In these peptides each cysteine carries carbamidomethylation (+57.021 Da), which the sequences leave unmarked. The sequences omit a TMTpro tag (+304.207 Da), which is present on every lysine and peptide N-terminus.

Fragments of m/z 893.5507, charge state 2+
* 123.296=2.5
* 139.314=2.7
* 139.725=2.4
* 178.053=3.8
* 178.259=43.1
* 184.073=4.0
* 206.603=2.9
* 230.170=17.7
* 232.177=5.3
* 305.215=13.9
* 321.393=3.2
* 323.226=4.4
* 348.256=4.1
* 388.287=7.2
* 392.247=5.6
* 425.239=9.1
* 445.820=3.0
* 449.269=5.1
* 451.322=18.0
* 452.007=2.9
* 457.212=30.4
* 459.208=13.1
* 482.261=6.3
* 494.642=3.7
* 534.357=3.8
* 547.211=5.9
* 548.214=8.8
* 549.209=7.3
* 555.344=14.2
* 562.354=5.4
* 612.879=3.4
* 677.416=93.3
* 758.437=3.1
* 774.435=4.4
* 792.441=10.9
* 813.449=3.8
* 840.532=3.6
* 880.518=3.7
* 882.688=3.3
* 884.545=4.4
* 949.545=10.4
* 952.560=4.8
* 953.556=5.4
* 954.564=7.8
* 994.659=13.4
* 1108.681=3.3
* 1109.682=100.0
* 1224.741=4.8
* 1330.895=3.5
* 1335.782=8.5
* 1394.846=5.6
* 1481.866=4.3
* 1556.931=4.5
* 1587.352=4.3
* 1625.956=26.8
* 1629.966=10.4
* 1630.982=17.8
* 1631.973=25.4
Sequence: SGLKDPEK
Match probability: 99%
Other possibilities: -
Calculated mass: 1785.0818 Da; Explained intensity: 48%; Bonds covered: 6 of 7; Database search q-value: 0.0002; Protein: D-beta-hydroxybutyrate dehydrogenase, mitochondrial (Bdh1, Q80XN0); Measured neutral mass: 1785.087 Da
Interpreted peaks: 305.215 cleaved tag, 392.247 b1, 449.269 b2, 451.322 y1, 534.357 a3, 555.344 b5^2, 562.354 b3, 612.879 y5^2, 677.416 y3, 774.435 y4-18, 792.441 y4, 884.545 prec-18^2, 994.659 b4, 1109.682 b5, 1224.741 y5, 1335.782 b7, 1394.846 y7

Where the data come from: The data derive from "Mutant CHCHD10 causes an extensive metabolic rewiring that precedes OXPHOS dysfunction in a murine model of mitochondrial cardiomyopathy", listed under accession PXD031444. Sampled organism(s): Mus musculus. Sample details: material: heart. The digestion used trypsin. Data were collected with HCD fragmentation on Orbitrap Fusion Lumos.